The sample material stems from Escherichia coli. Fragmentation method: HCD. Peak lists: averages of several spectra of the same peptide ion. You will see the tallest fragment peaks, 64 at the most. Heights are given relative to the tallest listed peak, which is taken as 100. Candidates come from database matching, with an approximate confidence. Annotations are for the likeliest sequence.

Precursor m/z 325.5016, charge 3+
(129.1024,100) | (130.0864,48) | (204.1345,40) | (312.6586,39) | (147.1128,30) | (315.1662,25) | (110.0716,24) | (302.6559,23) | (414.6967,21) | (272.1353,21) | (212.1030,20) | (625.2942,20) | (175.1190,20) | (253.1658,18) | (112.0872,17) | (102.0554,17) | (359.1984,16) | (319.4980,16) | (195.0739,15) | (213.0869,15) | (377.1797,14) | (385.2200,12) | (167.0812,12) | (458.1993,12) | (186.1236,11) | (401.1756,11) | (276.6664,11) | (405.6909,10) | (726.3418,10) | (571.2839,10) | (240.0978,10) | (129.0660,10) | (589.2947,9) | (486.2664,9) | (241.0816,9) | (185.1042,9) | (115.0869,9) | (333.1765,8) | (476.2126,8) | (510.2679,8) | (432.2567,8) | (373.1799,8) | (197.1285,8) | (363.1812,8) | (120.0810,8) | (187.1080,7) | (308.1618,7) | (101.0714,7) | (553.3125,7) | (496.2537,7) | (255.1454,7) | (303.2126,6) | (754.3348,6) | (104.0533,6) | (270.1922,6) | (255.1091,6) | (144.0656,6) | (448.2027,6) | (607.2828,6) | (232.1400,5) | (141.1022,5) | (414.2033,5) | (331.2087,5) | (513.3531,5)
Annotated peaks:
147.1128  y1
204.1345  y2
333.1765  y3
448.2027  y4
302.6559  y5^2
359.1984  y6^2
414.6967  b7^2
129.1024  y1-18
130.0864  y1-17
186.1236  y2-18
187.1080  y2-17
315.1662  y3-18
240.0978  b2-18
241.0816  b2-17
510.2679  b4-17
255.1454  b4-18^2
625.2942  b5-17
312.6586  b5-18^2
754.3348  b6-17
377.1797  b6-18^2
405.6909  b7-18^2
101.0714  a1
319.4980  p-18^3
270.1922  internal LR
272.1353  internal RD
385.2200  internal LRD
401.1756  internal RDE
458.1993  internal RDEG
102.0554  Imm-E
112.0872  Imm-R-17
Ranking:
- QELRDEGK (firm, 99%)
Chemical formula: C39H67N13O16
Calculated monoisotopic mass: 973.4829 Da
Order not shown by the fragments: Q1-E2